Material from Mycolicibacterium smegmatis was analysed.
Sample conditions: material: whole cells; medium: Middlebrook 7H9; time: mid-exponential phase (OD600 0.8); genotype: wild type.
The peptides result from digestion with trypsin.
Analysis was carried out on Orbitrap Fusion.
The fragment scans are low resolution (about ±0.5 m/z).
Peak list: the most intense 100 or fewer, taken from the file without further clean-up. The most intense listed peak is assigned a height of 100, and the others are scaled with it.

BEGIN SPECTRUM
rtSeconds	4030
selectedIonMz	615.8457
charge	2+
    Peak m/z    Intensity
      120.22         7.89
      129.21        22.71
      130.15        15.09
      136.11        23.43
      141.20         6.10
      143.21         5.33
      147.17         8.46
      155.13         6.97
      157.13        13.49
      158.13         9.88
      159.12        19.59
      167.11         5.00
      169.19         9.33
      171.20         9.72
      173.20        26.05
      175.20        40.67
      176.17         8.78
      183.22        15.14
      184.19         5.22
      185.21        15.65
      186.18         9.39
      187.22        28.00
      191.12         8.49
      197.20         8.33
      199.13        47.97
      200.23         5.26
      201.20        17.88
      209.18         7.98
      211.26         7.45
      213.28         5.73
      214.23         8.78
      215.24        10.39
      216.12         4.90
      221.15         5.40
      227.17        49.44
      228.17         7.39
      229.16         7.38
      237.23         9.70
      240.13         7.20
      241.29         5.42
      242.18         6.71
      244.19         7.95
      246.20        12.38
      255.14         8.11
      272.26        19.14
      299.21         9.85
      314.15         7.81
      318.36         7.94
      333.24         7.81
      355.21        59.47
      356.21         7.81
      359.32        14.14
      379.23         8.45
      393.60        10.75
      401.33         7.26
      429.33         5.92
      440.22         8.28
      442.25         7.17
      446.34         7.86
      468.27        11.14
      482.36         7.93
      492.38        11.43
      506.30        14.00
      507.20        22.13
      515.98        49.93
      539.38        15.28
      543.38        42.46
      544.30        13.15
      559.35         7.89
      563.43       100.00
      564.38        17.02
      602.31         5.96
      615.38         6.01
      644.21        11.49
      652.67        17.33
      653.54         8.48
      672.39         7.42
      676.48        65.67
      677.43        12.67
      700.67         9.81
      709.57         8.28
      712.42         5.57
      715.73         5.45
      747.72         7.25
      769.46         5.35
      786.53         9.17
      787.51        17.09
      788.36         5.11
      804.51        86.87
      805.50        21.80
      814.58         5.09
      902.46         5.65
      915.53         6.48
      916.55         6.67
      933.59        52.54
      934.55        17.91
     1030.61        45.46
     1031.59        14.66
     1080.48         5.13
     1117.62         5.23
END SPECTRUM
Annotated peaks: y1+ +R 175.20; y2+ +A 246.20; y3+ +I 359.32; y4+ +F 506.30; y5+ +G 563.43; y6+ +I 676.48; y7+ +Q 804.51; y8+ +E 933.59; y9+ +P 1030.61; y9++ 515.98; y10+ +S 1117.62; y10++ 559.35; b2+ +LS 201.20; y1-H2O+ 157.13; y7-NH3+ 787.51; y8-H2O+ 915.53; y8-NH3+ 916.55; b2-H2O+ 183.22; a2+ 173.20; imm(F) 120.22; y5+ iso1 564.38; y6+ iso1 677.43; y7-NH3+ iso1 788.36; y7+ iso1 805.50; y8+ iso1 934.55; y9+ iso1 1031.59
What it could be: {"LSPEQIGFIAR": "99%"}
Modifications: none; Molecular formula: C56H91N15O16; Theoretical neutral mass: 1229.6768 Da; Explained intensity: 45%; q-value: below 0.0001; Order not fixed by the main ion series: none